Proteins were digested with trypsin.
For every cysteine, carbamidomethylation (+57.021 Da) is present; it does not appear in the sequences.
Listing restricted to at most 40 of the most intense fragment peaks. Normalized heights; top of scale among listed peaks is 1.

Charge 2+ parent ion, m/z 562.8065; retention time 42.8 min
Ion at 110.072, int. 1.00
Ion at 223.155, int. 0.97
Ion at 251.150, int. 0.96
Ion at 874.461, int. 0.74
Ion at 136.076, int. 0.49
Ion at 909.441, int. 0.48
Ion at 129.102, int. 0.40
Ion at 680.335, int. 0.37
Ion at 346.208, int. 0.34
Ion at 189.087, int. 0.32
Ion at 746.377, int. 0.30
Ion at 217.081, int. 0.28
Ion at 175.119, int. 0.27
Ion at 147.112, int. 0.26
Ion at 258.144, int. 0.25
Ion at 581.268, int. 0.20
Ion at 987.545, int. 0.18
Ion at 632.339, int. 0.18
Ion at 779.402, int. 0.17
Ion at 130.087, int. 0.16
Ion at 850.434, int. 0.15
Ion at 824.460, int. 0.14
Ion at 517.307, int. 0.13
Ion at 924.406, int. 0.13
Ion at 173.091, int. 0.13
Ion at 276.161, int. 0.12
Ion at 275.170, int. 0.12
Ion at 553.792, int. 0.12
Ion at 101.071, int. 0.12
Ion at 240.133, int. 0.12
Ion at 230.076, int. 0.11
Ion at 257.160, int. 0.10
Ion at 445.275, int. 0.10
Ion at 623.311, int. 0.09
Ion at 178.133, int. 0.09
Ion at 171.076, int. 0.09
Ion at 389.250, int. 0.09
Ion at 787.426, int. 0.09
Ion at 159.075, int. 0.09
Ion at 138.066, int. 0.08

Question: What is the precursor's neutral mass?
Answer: It is 1123.598 Da, since (m/z − 1.00728) × 2 gives that value.

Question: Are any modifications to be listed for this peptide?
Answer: No.

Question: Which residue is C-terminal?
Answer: Lysine, symbol K.

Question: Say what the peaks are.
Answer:
  147.11 y1
  275.17 y2
  346.21 y3
  445.28 y4
  787.43 y8
  874.46 y9
  987.55 y10
  251.15 b2
  581.27 b6
  680.34 b7
  779.40 b8
  850.43 b9
  129.10 y1-18
  130.09 y1-17
  257.16 y2-18
  258.14 y2-17
  223.16 a2
  159.08 internal SA
  101.07 imm(Q)
  110.07 imm(H)

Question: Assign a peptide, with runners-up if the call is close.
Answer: HLSAGDVVAQK (99%)
Likely co-fragmented peptide: SEYNDQLTR (2+), giving y1 175.12, b2 217.08, y3 389.25, y4 517.31, y6 746.38, y7 909.44